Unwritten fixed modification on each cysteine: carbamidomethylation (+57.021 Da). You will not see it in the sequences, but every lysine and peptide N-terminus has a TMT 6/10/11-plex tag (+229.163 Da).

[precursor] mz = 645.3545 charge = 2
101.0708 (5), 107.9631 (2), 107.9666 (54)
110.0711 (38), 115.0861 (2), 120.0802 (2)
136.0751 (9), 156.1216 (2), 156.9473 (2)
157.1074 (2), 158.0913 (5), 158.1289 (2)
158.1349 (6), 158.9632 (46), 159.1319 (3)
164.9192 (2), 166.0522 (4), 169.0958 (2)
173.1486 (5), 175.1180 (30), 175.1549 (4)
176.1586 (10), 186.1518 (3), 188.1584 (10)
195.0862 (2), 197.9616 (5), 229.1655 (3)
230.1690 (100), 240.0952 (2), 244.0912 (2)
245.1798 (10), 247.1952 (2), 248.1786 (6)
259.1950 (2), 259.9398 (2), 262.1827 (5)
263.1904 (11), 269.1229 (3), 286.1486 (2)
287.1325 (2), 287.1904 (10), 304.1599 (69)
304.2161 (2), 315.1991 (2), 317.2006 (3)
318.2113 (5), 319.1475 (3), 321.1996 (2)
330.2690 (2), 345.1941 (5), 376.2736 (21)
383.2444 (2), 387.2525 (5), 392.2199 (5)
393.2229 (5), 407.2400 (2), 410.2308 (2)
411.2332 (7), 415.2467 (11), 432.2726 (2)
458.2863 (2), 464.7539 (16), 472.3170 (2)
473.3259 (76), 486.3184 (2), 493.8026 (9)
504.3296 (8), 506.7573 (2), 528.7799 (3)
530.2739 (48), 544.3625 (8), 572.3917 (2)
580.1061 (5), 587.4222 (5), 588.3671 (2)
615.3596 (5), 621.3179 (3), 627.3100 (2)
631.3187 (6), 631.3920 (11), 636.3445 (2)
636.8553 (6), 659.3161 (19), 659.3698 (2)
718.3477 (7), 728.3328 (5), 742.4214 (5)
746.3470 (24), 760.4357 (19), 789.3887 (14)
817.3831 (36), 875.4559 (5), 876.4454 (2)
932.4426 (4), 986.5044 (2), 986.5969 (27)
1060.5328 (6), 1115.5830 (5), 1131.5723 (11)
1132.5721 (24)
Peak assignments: 230.17 is intact tag; 473.33 is y2; 530.27 is b3; 817.38 is b6; 746.35 is b5; 376.27 is y1; 760.44 is y5; 659.32 is b4; 789.39 is a6; 631.39 is y4; 415.25 is b2; 287.19 is b1; 544.36 is y3; 718.35 is a5; 631.32 is a4; 101.07 is imm(Q); 875.46 is y6; 742.42 is y5-H2O; 728.33 is b5-H2O; 387.25 is a2; 636.34 is p-H2O++; 259.20 is a1
First choice: GQDESAPK (confidence 99%)
Mods: only the fixed ones
Formula: C49[13C]8H94N12[15N]2O19
Error: -6.5 ppm
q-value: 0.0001
Protein: SEC23-interacting protein (Sec23ip, Q6NZC7)
Organism: Mus musculus
Observed mass: 1288.694 Da

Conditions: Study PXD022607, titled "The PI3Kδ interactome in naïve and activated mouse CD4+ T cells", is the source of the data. Species sampled: Mus musculus. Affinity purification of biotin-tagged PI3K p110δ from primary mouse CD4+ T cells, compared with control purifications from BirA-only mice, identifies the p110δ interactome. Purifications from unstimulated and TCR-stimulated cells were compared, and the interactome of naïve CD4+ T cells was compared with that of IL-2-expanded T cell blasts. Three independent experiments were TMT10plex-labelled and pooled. For digestion, trypsin was used. Instrument used: Q Exactive Plus. Fragmentation used: HCD.